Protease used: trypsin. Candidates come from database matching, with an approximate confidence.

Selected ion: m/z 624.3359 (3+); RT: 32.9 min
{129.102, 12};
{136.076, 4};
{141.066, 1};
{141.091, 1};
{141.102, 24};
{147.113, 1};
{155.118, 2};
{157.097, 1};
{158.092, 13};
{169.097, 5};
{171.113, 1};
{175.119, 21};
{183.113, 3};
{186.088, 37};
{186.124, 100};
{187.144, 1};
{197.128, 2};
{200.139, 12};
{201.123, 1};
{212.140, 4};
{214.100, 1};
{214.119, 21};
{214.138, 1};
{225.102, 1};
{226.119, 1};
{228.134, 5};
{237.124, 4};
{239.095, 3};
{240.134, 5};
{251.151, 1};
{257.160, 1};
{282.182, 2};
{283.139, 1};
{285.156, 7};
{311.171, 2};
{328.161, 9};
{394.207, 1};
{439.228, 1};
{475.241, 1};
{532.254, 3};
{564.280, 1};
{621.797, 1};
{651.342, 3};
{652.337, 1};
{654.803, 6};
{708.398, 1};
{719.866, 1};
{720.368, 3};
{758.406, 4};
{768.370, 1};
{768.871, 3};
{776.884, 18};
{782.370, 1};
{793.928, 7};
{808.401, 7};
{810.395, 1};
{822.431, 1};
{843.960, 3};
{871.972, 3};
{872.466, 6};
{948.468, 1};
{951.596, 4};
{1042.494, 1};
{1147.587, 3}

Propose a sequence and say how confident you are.
- [Carbamidomethyl]-AGVATIHSLRPFPYER (prob. 85%)

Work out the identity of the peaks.
imm. Y 136.08
a2 158.09
y1 175.12
b2 186.09
GVA internal 228.13
a3 257.16
b3 285.16
b5-18 439.23
y4 564.28
y10^2 651.34
y12^2 758.41
y13^2 793.93
y6 808.40
y15^2 871.97
y9-17 1147.59

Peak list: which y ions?
y1, y4, y6, y10, y12, y13 and y15.

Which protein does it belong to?
2-oxoacid:ferredoxin oxidoreductase subunit alpha (HGK51_05280, A0ABD7CCW7, Helicobacter pylori), residues 296 to 311 (shared; other genes: 22).

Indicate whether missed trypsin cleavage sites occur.
No missed cleavages.

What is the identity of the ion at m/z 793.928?
Peak at m/z 793.928, assigned y13^2: the last 13 residues (ATIHSLRPFPYER), charge 2+.